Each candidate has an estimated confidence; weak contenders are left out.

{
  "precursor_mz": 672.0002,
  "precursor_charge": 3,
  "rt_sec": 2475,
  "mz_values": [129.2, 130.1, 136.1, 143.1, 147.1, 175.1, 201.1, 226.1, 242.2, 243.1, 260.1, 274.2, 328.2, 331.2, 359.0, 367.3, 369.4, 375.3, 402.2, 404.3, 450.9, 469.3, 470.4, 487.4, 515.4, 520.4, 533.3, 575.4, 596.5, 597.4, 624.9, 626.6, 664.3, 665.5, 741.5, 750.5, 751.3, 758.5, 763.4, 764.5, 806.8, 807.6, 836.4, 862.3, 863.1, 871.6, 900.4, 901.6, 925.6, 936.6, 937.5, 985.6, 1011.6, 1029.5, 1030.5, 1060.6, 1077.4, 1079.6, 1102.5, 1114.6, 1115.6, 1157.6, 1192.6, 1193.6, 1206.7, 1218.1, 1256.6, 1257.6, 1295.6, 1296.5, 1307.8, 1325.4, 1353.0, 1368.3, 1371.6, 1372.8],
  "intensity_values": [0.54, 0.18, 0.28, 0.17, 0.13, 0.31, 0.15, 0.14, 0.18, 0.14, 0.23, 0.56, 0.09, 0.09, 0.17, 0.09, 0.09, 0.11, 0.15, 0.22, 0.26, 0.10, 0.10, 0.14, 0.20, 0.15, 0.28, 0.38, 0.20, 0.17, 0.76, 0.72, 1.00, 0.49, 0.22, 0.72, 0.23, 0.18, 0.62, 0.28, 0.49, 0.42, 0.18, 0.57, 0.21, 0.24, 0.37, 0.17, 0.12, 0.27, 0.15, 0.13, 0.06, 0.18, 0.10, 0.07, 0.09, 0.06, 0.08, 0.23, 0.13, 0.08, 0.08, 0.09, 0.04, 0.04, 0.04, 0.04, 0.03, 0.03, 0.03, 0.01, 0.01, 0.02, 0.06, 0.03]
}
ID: AAMQLKDVQEHVMEAASR [99%]
Mods: none
Elemental formula: C83H140N26O28S2
Explained intensity: 57%
Backbone bonds with an ion: 14 of 17
Order not fixed by the main ion series: A15-S17
Marked peaks:
ion	m/z
b_2	143.1
y_1	175.1
b_3	274.2
b_4	402.2
y_4	404.3
y_8++ or b_12+++	450.9
y_9++ or b_5	515.4
y_5	533.3
y_16+++	624.9
b_11++	626.6
y_6	664.3
y_6 iso1	665.5
y_13++	750.5
b_7	758.5
y_7	763.4
y_7 iso1	764.5
y_14++	806.8
y_8	900.4
y_8 iso1	901.6
y_16++	936.6
b_9	985.6
y_9-H2O	1011.6
y_9	1029.5
y_9 iso1	1030.5
b_10	1114.6
b_10 iso1	1115.6
y_10	1157.6
y_11	1256.6
y_11 iso1	1257.6
y_12	1371.6
y_12 iso1	1372.8

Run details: The biological source of the sample is Mus musculus. Recorded for this sample: strain: TX1072 female embryonic stem cell line or derived clone; material: embryonic stem cell nuclear extract; extract: anti-FLAG immunoprecipitation, on-bead digest. Digestion: trypsin. Instrument and fragmentation method: Orbitrap Fusion, HCD. Fragment m/z values are accurate only to about 0.5.